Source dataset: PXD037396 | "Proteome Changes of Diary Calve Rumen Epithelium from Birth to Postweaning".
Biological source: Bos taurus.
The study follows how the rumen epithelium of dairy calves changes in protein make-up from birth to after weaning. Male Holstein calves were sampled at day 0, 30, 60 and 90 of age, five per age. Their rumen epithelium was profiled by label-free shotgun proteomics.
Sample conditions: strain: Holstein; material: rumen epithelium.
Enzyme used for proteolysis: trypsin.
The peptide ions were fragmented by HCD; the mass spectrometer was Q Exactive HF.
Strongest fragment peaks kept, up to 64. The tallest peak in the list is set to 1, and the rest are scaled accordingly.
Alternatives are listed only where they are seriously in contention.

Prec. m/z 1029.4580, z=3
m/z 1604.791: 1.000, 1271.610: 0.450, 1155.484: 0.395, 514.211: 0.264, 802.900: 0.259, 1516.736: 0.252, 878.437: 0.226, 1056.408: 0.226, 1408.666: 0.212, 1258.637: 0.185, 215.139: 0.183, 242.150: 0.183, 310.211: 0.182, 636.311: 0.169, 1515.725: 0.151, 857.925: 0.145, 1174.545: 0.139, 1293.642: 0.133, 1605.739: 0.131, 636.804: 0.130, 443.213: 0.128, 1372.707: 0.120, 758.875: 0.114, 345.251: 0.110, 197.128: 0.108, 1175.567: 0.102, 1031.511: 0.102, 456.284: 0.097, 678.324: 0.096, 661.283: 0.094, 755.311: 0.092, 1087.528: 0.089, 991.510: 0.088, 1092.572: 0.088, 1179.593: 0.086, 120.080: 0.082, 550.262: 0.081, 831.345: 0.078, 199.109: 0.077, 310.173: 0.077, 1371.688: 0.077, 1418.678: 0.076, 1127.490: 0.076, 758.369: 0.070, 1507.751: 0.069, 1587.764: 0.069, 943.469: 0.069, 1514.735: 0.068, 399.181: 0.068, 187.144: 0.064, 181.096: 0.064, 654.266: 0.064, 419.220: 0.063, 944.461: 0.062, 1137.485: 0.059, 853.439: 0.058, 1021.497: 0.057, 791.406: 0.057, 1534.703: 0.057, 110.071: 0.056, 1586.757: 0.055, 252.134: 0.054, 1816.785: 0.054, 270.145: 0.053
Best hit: WDHSQTWDVPTAEDFPSGSSSSSATIYK (confidence 90%)
Modifications: none
Formula: C136H192N34O49
Calculated mass: 3085.3577 Da
Intensity explained: 31%
Backbone bonds with an ion: 10 of 27
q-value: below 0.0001
Protein: Fatty acid synthase (FASN, Q71SP7)
Protein's organism: Bos taurus
Precursor neutral mass: 3085.352 Da
Order not shown by the fragments: W1-Q5, W7-D8, P10-D14, G18-S19, S20-I26, Y27-K28
Peak assignments: 310.173 -> y2, 943.469 -> y9, 1087.528 -> y11, 1174.545 -> y12, 1271.610 -> y13, 636.311 -> y13 2+, 1418.678 -> y14, 654.266 -> b5, 755.311 -> b6, 1056.408 -> b8, 1155.484 -> b9, 1137.485 -> b9-H2O, 1127.490 -> a9, 252.134 -> int PTA-H2O, 270.145 -> int PTA, 514.211 -> int PTAED, 661.283 -> int PTAEDF, 110.071 -> imm H, 120.080 -> imm F